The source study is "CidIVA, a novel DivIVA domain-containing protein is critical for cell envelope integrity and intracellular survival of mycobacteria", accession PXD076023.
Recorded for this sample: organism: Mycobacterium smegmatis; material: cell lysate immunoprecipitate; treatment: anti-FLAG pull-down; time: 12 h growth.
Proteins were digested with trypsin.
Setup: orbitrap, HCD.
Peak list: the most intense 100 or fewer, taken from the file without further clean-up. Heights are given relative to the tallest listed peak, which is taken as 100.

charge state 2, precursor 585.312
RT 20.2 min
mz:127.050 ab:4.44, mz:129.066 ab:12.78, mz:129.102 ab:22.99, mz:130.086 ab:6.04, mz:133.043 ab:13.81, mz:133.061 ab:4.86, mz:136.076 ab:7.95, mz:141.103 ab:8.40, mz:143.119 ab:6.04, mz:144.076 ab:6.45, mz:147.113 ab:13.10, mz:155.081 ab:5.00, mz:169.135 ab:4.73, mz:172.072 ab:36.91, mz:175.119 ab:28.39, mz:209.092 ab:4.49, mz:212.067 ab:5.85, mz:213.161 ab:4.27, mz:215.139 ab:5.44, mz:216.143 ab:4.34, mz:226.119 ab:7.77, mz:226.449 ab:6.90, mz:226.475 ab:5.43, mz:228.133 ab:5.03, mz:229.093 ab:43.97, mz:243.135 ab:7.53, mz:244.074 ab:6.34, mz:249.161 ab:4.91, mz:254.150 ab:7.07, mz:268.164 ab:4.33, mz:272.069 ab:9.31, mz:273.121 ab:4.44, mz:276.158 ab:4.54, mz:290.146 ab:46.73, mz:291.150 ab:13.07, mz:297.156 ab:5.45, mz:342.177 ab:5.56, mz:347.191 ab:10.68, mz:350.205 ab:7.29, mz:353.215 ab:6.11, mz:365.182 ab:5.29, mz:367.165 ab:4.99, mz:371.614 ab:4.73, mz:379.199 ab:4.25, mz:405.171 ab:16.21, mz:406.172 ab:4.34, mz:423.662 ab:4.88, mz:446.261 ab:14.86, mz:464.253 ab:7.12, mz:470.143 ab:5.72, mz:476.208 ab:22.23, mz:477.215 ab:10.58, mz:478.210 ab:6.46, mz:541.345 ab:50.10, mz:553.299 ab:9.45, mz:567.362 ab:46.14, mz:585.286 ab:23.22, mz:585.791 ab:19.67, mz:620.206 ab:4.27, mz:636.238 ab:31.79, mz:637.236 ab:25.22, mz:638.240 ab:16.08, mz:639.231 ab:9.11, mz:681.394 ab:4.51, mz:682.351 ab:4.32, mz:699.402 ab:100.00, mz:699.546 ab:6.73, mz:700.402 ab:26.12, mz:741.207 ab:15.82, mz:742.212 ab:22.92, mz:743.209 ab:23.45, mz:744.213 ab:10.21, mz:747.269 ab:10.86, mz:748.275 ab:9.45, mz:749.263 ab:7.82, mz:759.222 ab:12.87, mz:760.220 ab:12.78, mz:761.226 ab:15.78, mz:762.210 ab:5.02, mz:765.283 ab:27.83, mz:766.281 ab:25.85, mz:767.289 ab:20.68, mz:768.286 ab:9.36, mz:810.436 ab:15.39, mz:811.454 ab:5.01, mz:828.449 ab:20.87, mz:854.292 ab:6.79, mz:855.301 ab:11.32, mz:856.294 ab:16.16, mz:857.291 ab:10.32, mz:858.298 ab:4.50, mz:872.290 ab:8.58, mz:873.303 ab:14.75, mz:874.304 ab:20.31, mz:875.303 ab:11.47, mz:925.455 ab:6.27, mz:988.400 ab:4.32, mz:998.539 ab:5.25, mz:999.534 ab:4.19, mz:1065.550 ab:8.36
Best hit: NGGLEPGVVAEK - firm
Mods: none
Formula: C50H84N14O18
Theoretical neutral mass: 1168.6088 Da
Share of listed intensity explained: 28%
Neutral mass: 1168.609 Da
Specificity: one end was not made by the enzyme
Residues the ladder does not order: N1-G2, P6-V8
Annotation: y1-H2O 129.102, y1-NH3 130.086, a2 144.076, y1 147.113, b2 172.072, b3-NH3 212.067, int GGL 228.133, b3 229.093, int PGV 254.150, y2 276.158, b4 342.177, y3 347.191, y7^2 350.205, int PGVV 353.215, y4 446.261, int PGVVAE 553.299, y7-H2O 681.394, y7 699.402, y7 isotope 700.402, y8-H2O 810.436, y8 828.449